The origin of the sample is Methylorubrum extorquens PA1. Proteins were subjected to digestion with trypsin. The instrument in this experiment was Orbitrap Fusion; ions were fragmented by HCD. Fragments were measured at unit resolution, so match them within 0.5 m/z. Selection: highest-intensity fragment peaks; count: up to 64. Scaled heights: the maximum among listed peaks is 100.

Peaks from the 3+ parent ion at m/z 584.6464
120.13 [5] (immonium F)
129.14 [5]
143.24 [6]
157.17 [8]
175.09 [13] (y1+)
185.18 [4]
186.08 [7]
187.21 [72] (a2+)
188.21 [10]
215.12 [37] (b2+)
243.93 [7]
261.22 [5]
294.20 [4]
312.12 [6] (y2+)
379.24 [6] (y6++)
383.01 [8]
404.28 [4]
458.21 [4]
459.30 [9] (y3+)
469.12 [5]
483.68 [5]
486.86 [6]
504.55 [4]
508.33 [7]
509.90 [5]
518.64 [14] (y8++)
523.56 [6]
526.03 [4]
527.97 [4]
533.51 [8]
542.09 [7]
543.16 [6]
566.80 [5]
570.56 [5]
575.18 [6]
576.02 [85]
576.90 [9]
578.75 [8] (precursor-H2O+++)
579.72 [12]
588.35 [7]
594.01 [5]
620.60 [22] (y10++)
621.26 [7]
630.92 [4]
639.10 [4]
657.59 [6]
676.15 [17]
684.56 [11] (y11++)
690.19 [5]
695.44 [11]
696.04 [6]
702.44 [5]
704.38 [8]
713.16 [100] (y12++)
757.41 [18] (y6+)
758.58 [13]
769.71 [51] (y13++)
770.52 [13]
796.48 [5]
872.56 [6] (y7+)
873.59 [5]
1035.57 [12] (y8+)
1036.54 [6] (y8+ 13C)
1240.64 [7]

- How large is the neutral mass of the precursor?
  The value is 1750.917 Da, the product of (m/z − 1.00728) and 3.

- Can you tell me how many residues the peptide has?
  15 residues in total.

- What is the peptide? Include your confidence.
  TLIGQGFYDGLKFHR
How sure: almost certain, 99%

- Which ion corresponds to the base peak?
  The ion y12++ gives the peak at m/z 713.16; it corresponds to the last 12 residues (GQGFYDGLKFHR), charge 2+.

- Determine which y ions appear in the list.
  y1, y2, y3, y6, y7, y8, y10, y11, y12 and y13.

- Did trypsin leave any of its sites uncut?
  1, after K12.